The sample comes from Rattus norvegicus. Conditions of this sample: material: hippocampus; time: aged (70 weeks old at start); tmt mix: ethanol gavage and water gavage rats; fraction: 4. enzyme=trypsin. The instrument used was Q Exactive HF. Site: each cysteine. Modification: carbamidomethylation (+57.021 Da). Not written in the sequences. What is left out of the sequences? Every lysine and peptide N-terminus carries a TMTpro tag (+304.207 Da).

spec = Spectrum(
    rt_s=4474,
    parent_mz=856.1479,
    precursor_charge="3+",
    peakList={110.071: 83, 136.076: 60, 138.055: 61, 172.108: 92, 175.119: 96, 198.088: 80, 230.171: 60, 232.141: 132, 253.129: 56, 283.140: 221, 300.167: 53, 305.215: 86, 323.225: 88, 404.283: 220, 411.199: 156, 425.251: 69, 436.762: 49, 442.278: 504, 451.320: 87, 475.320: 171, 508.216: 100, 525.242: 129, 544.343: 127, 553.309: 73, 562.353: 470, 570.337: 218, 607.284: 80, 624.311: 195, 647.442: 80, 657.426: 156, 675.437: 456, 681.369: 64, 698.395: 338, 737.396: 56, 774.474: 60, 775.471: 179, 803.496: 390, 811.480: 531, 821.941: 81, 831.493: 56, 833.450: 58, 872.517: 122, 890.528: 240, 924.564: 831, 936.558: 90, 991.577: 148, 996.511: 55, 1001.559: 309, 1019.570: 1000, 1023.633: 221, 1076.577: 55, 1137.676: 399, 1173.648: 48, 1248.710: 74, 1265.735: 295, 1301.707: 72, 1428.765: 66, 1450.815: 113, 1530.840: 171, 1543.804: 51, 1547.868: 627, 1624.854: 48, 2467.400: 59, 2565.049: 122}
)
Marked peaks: 1019.570 b7 | 924.564 y8 | 1547.868 y14 | 811.480 y7 | 442.278 y4 | 562.353 b3 | 675.437 b4 | 1137.676 y10 | 803.496 b5 | 698.395 y6 | 1001.559 b7-H2O | 1265.735 y11 | 890.528 b6 | 1023.633 y9 | 283.140 internal PGQ | 404.283 b1 | 570.337 y5 | 624.311 internal PGQQNV | 1530.840 y14-NH3 | 475.320 b2 | 657.426 b4-H2O | 411.199 internal PGQQ | 991.577 a7 | 232.141 y2 | 525.242 internal PGQQN | 544.343 b3-H2O | 872.517 b6-H2O | 1450.815 y13 | 175.119 y1 | 305.215 whole tag | 647.442 a4 | 1248.710 y11-NH3 | 553.309 y5-NH3 | 1301.707 b10 | 425.251 y4-NH3 | 681.369 y6-NH3 | 1543.804 b12 | 1624.854 b13-H2O | 1173.648 b9
Peptide call: VASIQSEPGQQNVLLQQPLGR
Assignment confidence: near certain
Elemental formula: C105[13C]7H189N31[15N]2O35
Intensity explained: 84%
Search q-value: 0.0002
Stretches of unproven order: P18-L19